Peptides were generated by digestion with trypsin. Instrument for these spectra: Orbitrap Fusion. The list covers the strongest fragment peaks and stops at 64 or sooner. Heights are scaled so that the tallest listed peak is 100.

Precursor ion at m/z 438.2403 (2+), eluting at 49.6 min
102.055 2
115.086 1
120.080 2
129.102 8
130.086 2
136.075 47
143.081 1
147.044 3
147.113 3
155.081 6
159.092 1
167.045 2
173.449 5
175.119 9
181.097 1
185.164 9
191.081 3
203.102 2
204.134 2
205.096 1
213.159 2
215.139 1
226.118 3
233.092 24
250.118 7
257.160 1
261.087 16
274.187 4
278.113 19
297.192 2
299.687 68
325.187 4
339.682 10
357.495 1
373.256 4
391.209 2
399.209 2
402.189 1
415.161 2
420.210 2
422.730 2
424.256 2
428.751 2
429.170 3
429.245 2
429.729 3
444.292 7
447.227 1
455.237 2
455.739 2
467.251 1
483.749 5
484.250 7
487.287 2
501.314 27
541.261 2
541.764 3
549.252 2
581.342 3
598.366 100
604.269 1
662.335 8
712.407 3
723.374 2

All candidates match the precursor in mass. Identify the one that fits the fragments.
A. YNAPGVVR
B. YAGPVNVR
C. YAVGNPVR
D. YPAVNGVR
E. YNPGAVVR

The answer is E. Looking at matched b and y ions, we get 7 for A, 3 for B, 3 for C, 3 for D and 9 for E.

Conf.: confident, 99%
Assignments:
175.119 → y1
274.187 → y2
373.256 → y3
444.292 → y4
501.314 → y5
598.366 → y6
299.687 → y6++
712.407 → y7
278.113 → b2
257.160 → y2-NH3
581.342 → y6-NH3
261.087 → b2-NH3
415.161 → b4-NH3
250.118 → a2
429.729 → precursor-NH3++
155.081 → int(PG)
226.118 → int(PGA)
325.187 → int(PGAV)
424.256 → int(PGAVV)
136.075 → imm. Y